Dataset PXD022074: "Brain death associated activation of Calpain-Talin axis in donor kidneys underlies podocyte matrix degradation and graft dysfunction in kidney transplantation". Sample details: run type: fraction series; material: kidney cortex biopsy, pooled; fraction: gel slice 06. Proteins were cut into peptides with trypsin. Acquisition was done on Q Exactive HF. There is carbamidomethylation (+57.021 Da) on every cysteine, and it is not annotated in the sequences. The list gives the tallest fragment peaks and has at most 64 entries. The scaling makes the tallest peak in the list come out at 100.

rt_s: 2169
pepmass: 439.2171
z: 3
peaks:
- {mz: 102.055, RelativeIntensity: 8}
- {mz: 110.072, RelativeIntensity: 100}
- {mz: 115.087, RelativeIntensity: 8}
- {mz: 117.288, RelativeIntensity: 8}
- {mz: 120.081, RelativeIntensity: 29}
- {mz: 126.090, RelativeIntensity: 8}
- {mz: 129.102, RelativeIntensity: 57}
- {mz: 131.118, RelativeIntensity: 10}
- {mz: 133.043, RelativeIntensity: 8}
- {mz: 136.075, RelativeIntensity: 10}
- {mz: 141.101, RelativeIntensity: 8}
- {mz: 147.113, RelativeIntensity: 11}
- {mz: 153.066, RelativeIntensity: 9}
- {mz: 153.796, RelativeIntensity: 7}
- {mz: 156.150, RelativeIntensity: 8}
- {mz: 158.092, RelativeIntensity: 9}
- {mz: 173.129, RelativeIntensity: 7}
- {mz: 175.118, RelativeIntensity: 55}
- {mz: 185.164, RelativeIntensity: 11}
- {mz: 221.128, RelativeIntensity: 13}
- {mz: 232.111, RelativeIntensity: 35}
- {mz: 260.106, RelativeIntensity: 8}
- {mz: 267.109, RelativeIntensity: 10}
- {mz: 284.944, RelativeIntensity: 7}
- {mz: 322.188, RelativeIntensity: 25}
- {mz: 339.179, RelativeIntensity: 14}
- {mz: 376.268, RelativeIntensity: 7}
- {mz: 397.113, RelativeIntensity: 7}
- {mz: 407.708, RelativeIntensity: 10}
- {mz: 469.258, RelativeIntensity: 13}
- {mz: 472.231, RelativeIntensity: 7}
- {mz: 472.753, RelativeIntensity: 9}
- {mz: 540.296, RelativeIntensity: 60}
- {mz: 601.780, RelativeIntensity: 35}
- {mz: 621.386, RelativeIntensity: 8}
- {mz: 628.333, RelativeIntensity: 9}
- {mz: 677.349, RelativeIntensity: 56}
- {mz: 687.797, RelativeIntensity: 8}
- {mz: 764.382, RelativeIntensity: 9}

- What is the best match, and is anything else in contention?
  ICVEHHAFFR [99%]

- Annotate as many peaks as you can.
  110.072 immonium H
540.296 y4
677.349 y5
175.118 y1
601.780 y9++
232.111 internal-CV-CO
120.081 immonium F
322.188 y2
339.179 y5++
469.258 y3
267.109 internal-EH
407.708 y6++
158.092 y1-NH3
260.106 internal-CV
102.055 immonium E
133.043 immonium C(cam)
472.231 y7++

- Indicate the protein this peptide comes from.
  FERM, ARHGEF and pleckstrin domain-containing protein 1 (FARP1, Q9Y4F1), residues 308 to 317.

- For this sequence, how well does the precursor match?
  The error is +0.2 ppm relative to the theoretical m/z of 439.2170.